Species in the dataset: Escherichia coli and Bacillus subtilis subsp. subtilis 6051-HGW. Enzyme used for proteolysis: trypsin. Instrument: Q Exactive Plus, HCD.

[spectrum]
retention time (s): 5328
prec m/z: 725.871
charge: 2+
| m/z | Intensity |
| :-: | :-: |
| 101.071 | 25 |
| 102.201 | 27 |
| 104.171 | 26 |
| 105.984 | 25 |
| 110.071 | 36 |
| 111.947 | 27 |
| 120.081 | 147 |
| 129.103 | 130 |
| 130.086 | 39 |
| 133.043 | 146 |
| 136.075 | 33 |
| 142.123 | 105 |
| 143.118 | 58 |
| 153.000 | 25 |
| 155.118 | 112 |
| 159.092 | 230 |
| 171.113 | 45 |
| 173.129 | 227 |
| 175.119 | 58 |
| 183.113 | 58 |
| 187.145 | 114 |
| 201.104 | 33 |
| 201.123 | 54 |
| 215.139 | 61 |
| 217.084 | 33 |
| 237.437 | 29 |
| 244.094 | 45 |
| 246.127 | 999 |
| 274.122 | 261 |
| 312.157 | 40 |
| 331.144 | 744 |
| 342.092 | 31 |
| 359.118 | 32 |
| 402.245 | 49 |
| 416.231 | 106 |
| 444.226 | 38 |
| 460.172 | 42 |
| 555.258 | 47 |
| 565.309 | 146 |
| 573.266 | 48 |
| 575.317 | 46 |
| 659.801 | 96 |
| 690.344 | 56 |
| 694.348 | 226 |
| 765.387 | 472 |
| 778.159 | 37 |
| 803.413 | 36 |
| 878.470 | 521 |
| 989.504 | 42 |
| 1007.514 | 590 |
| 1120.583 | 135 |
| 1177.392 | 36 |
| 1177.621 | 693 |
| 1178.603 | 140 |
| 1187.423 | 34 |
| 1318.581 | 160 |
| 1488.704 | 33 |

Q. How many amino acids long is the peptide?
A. Number of residues: 12.

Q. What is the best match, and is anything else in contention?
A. C[+57.0215]LGLELAEYNIR (firm, 99%)

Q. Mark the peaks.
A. [(246.127, "a2"), (331.144, "b3"), (1177.621, "y10"), (1007.514, "y8"), (878.470, "y7"), (765.387, "y6"), (274.122, "b2"), (694.348, "y5"), (565.309, "y4"), (133.043, "a1"), (1120.583, "y9"), (416.231, "a4"), (175.119, "y1"), (143.118, "internal LG-CO"), (402.245, "y3"), (573.266, "b5"), (555.258, "b5-H2O"), (171.113, "internal LG"), (989.504, "y8-H2O"), (444.226, "b4"), (136.075, "Imm-Y")]